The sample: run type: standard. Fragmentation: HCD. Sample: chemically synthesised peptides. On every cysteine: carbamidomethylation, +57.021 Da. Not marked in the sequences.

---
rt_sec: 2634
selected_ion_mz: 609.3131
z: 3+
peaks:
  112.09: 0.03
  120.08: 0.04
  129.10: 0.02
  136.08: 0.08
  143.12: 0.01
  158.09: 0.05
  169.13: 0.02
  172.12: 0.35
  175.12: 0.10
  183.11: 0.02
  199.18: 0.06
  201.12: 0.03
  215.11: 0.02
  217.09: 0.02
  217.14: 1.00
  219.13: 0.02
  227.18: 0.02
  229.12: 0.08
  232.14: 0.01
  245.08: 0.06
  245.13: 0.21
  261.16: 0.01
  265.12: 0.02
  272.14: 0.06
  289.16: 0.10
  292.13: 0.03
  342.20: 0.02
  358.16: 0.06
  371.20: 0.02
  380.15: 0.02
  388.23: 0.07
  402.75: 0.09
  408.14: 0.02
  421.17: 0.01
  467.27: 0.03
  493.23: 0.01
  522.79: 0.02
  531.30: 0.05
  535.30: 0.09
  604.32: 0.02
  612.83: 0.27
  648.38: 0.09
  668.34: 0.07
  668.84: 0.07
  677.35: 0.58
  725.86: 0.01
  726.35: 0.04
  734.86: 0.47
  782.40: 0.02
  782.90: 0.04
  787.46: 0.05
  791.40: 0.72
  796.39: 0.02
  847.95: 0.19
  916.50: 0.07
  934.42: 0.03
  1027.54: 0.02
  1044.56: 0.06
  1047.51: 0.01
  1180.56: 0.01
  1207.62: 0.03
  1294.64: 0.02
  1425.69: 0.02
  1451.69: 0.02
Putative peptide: MLLDEYQERLFVGGR - 99%
Calculated mass: 1824.9193 Da
Precursor error: -1.0 ppm
Intensity explained: 89%
Precursor neutral mass: 1824.917 Da
Residues whose order the peaks leave open: none
What each peak is: 112.09 (imm R-NH3) | 120.08 (imm F) | 136.08 (imm Y) | 158.09 (y1-NH3) | 175.12 (y1) | 199.18 (int(LL-CO)) | 201.12 (int(LD-CO)) | 215.11 (y2-NH3) | 217.14 (a2) | 227.18 (int(LL)) | 229.12 (int(LD)) | 232.14 (y2) | 245.08 (int(DE)) | 245.13 (b2) | 261.16 (int(LF)) | 272.14 (y3-NH3) | 289.16 (y3) | 292.13 (int(YQ)) | 342.20 (int(LLD)) | 358.16 (int(LDE)) | 371.20 (y4-NH3) | 388.23 (y4) | 402.75 (y7++) | 408.14 (int(DEY)) | 421.17 (int(EYQ)) | 467.27 (y8++) | 522.79 (y9-NH3++) | 531.30 (y9++) | 535.30 (y5) | 604.32 (y10-NH3++) | 612.83 (y10++) | 648.38 (y6) | 668.34 (y11-H2O++) | 668.84 (y11-H2O++ isotope) | 677.35 (y11++) | 725.86 (y12-H2O++) | 726.35 (y12-NH3++) | 734.86 (y12++) | 782.40 (y13-H2O++) | 782.90 (y13-NH3++) | 787.46 (y7-NH3) | 791.40 (y13++) | 847.95 (y14++) | 916.50 (y8-NH3) | 1044.56 (y9-NH3) | 1207.62 (y10-NH3) | 1451.69 (y12-NH3)